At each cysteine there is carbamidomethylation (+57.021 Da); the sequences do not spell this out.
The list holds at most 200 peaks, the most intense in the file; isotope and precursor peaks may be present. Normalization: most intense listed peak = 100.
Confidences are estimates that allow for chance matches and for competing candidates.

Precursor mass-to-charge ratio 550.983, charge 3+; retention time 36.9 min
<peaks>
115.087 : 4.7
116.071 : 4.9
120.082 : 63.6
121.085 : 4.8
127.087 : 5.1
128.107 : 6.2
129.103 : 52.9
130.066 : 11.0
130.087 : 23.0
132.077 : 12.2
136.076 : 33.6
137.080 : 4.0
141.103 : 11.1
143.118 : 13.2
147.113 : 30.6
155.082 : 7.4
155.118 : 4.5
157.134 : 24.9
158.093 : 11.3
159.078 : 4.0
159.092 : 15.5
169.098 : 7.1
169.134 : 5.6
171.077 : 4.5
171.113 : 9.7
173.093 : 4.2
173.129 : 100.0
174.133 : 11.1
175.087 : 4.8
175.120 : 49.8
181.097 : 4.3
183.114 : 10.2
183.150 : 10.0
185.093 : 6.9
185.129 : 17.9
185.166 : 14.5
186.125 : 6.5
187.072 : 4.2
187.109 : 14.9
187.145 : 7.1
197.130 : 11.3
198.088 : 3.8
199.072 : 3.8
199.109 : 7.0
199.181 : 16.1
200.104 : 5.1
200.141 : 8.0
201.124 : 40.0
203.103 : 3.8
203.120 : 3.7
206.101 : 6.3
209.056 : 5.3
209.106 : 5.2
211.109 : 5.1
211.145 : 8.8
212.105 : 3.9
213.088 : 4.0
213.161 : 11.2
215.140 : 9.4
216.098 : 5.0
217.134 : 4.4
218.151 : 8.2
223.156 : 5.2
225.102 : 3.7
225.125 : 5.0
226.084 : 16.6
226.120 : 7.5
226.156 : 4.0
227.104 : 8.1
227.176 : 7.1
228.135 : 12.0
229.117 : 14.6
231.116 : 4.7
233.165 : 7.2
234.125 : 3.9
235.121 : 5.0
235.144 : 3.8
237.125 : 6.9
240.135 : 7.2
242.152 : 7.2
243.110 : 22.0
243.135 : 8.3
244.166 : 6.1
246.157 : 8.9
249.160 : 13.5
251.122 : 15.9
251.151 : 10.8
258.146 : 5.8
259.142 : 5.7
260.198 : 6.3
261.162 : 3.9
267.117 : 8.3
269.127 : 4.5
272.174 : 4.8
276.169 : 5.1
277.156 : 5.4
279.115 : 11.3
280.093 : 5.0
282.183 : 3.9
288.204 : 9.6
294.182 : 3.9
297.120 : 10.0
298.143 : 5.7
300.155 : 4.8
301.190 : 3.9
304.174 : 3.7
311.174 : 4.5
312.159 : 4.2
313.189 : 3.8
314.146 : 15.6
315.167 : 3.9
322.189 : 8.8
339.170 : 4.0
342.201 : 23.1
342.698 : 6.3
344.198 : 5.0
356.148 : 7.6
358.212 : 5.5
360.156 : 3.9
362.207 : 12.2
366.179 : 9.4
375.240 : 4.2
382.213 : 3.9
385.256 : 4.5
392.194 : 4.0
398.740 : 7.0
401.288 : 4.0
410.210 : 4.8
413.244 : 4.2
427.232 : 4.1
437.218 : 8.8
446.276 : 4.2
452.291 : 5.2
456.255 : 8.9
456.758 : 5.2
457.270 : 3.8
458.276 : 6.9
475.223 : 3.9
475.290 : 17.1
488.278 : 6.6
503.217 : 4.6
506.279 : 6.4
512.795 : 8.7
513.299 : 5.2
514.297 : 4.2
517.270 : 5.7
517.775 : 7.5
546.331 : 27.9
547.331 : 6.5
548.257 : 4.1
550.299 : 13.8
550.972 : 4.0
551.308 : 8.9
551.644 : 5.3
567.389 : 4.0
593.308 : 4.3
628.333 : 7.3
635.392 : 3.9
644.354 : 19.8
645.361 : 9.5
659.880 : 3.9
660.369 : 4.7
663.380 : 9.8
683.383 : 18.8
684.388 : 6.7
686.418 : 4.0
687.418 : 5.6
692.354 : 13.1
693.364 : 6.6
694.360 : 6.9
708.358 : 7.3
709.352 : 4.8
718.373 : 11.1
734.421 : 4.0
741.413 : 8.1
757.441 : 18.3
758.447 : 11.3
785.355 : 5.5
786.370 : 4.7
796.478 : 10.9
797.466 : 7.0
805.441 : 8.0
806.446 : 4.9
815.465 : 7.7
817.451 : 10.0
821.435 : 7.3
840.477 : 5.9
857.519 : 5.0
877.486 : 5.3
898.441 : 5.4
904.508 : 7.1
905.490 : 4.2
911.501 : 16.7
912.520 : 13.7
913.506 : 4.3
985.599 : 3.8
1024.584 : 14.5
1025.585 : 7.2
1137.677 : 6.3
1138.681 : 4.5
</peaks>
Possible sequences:
1) SLNQALLDLHALGSAK | secure, 99%
Formula: C72H123N21O23
Calculated monoisotopic mass: 1649.9101 Da
Matched intensity: 33%
Precursor neutral mass: 1649.927 Da
Order taken from the database: S1-L2, Q4-A5, G13-S14
Assigned peaks:
129.103 y1-H2O
130.087 y1-NH3
147.113 y1
173.093 y4-NH3++
173.129 a2
174.133 a2 iso1
183.114 b2-H2O
198.088 internal GSA-H2O
200.141 y2-H2O
201.124 b2
216.098 internal GSA
218.151 y2
240.135 internal LGS-H2O
242.152 internal ALG
258.146 internal LGS
298.143 b3-NH3
313.189 internal QAL
314.146 internal NQA
315.167 b3
322.189 internal LHA
342.201 y7++
344.198 y4-H2O
362.207 y4
366.179 internal DLH
398.740 y8++
413.244 internal ALLD
427.232 internal LNQA
437.218 internal DLHA
456.255 y9++
456.758 y9++ iso1
475.290 y5
512.795 y10++
513.299 y10++ iso1
546.331 y6
547.331 y6 iso1
659.880 y13-H2O++
660.369 y13-NH3++
683.383 y7
684.388 y7 iso1
796.478 y8
911.501 y9
1024.584 y10
1025.585 y10 iso1
1137.677 y11
1138.681 y11 iso1

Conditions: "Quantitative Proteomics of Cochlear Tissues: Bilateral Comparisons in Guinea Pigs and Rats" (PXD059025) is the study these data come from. Species in the dataset: Rattus norvegicus and Cavia porcellus. Whole cochlea protein extraction, SDS-PAGE separation (about 90 µg protein), in-gel trypsin digestion of gel slices; nanoLC (UltiMate 3000) on Q Exactive Orbitrap, data-dependent top-10 MS/MS, label-free. Sample details: run type: fraction series; material: cochlea (whole tissue); health: healthy; extract: SDS-PAGE in-gel trypsin digest; fraction: gel slice 2. Cleaved with trypsin. Measured on Q Exactive (HCD).